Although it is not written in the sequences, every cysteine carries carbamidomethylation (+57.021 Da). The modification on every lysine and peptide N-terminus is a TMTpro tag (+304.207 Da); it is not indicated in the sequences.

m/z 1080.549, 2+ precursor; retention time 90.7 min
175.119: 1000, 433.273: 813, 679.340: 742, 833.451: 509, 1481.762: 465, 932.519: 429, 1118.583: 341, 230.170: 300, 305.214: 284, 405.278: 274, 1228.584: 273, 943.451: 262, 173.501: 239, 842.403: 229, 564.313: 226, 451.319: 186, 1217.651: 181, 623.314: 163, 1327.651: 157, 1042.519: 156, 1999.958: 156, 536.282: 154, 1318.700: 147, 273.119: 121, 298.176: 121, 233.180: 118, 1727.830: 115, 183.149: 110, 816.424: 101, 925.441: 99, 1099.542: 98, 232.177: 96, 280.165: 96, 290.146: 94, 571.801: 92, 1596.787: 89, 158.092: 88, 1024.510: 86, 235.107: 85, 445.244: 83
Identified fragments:
- y1-NH3+, 158.092
- y1+, 175.119
- internal SF, 235.107
- y2-NH3+, 273.119
- internal PIS-H2O, 280.165
- y2+, 290.146
- internal PIS, 298.176
- cleaved tag, 305.214
- a1+, 405.278
- b1+, 433.273
- internal PISF, 445.244
- y4+, 536.282
- b2+, 564.313
- y5+, 623.314
- b3+, 679.340
- y7-NH3+, 816.424
- y7+, 833.451
- b4+, 842.403
- b5-H2O+, 925.441
- y8+, 932.519
- b5+, 943.451
- b6-H2O+, 1024.510
- b6+, 1042.519
- b7+, 1099.542
- y10+, 1118.583
- y11+, 1217.651
- b8+, 1228.584
- y12+, 1318.700
- b9+, 1327.651
- y13+, 1481.762
- y14+, 1596.787
- y15+, 1727.830
First choice: QMDYTVGEVPISFVDR (99%)
Formula: C90[13C]7H151N21[15N]2O30S; Precursor neutral mass: 2159.083 Da; Order not fixed by the main ion series: P10-I11, F13-V14

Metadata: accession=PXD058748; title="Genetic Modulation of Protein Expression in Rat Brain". Source species: Rattus norvegicus. Sample details: material: whole brain. Proteins were proteolysed with trypsin. Acquisition details: instrument Orbitrap Fusion, fragmentation HCD.